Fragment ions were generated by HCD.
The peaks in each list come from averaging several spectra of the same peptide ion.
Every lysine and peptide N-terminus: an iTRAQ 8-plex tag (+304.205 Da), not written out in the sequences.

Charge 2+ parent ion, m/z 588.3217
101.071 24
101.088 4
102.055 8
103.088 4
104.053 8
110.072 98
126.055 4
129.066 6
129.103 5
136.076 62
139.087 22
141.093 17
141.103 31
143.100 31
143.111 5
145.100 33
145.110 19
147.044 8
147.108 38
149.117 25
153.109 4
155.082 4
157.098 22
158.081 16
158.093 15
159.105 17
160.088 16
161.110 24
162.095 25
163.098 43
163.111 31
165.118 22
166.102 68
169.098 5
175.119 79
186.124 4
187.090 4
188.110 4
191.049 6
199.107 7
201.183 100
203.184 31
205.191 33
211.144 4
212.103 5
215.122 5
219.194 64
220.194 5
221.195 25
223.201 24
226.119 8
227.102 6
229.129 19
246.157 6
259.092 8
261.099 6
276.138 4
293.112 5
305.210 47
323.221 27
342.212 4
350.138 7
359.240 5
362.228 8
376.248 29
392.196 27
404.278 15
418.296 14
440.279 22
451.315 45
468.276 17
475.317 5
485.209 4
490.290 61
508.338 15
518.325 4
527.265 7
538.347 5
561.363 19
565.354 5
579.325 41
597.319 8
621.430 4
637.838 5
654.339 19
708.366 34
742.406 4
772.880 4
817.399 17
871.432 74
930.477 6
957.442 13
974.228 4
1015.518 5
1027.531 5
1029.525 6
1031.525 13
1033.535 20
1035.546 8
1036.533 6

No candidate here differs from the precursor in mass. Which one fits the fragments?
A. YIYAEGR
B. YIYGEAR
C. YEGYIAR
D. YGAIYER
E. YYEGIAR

C, which is YEGYIAR.

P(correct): 99%
Assignments: 175.12: y1, 246.16: y2, 359.24: y3, 579.33: y5, 708.37: y6, 468.28: b1, 597.32: b2, 654.34: b3, 817.40: b4, 930.48: b5, 158.09: y1-NH3, 229.13: y2-NH3, 342.21: y3-NH3, 440.28: a1, 102.06: imm. E, 136.08: imm. Y, 305.21: tag ion